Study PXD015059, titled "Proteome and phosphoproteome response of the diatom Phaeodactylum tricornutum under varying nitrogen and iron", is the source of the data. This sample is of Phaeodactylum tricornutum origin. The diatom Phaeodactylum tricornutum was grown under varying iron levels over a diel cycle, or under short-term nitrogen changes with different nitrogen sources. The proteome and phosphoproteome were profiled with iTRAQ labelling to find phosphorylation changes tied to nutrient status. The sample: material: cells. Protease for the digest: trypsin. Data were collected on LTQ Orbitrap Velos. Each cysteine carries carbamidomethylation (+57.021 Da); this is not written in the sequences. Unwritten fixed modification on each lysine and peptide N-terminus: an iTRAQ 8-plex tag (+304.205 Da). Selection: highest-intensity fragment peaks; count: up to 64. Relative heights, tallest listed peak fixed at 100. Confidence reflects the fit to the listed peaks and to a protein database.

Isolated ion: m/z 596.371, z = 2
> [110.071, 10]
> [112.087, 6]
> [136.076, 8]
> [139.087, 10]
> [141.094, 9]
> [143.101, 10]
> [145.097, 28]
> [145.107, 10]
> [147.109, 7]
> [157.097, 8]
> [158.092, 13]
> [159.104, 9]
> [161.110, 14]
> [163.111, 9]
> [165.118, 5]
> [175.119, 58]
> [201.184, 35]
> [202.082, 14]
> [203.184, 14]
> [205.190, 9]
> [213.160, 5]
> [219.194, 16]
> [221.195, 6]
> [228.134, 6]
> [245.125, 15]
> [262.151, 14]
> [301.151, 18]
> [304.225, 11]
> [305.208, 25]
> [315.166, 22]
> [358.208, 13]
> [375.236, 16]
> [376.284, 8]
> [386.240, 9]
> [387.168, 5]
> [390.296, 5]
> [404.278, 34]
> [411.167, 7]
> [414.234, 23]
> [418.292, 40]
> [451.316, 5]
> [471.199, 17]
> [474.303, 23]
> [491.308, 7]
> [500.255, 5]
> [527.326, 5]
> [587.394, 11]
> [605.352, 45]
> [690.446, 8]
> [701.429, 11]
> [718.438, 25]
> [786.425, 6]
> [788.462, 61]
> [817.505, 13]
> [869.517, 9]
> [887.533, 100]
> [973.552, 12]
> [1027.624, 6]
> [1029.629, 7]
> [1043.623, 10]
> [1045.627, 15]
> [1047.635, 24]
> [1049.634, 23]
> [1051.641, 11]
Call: VSNIVLSR 0.99
Chemical formula: C45[13C]7H94N15[15N]O15; Intensity explained: 41%; Backbone bonds with an ion: 7 of 7; From protein: ATP-dependent RNA helicase (PHATRDRAFT_43245, B7FR43); Residues: 757-764
Marked peaks: 112.09 -> imm. R-NH3, 158.09 -> y1-NH3+, 175.12 -> y1+, 245.13 -> y2-NH3+, 262.15 -> y2+, 315.17 -> internal-SNI, 358.21 -> y3-NH3+, 375.24 -> y3+, 376.28 -> a1+, 404.28 -> b1+, 414.23 -> internal-SNIV, 474.30 -> y4+, 491.31 -> b2+, 587.39 -> y5+, 605.35 -> b3+, 690.45 -> a4+, 701.43 -> y6+, 718.44 -> b4+, 788.46 -> y7+, 817.51 -> b5+